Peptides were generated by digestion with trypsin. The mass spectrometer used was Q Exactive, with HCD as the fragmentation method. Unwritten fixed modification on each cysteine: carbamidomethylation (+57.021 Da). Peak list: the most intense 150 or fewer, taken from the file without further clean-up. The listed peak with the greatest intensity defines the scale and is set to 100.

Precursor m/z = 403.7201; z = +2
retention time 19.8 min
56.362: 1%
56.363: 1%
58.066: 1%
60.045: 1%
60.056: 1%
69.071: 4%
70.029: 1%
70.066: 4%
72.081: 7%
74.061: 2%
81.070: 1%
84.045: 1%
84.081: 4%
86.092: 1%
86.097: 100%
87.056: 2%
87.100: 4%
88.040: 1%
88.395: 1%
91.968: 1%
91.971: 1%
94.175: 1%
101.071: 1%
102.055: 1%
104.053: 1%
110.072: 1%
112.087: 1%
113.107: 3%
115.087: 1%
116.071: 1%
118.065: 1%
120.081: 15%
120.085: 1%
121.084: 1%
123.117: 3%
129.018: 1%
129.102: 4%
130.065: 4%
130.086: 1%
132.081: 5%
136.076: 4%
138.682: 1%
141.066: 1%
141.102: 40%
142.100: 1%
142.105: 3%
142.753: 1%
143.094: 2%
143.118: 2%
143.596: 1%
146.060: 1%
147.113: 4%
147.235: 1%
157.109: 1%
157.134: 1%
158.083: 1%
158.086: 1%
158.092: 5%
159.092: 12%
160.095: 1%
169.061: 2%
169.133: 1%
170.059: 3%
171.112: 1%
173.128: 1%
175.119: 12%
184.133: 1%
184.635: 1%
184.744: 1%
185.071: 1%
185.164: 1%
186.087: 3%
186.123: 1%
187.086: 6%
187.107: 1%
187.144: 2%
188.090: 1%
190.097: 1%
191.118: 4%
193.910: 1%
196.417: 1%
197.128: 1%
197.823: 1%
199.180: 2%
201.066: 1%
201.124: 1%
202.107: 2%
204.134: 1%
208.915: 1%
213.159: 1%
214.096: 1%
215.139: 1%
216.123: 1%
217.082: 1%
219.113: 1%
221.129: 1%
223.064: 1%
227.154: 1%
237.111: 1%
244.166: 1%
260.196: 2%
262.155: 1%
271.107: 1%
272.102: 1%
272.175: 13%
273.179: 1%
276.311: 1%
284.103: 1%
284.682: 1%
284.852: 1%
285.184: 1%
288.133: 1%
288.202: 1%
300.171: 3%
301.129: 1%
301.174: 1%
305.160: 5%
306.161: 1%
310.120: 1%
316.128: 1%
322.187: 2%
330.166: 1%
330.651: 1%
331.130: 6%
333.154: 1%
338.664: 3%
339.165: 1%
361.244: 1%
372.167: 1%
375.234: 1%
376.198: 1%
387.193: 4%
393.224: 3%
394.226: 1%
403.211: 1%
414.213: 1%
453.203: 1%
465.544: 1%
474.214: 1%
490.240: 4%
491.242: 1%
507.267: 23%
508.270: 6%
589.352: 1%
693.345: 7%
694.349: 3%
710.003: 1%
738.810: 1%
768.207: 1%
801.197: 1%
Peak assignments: [(84.081, "immonium K-NH3"), (87.056, "immonium N"), (112.087, "immonium R-NH3"), (120.081, "immonium F"), (121.084, "immonium F M+1"), (157.109, "y1-H2O"), (158.092, "y1-NH3"), (175.119, "y1"), (186.123, "b2"), (305.160, "y2-NH3"), (306.161, "y2-NH3 M+1"), (322.187, "y2"), (333.154, "int. NAF"), (376.198, "y3-NH3"), (393.224, "y3"), (394.226, "y3 M+1"), (414.213, "b4"), (490.240, "y4-NH3"), (491.242, "y4-NH3 M+1"), (507.267, "y4"), (508.270, "y4 M+1")]
Top candidate: KGNNAFR, high, 90%
Formula: C34H55N13O10
Theoretical neutral mass: 805.4195 Da
Precursor error: +7.6 ppm
Explained intensity: 21%
Backbone bonds with an ion: 5 of 6
Order not fixed by the main ion series: K1-G2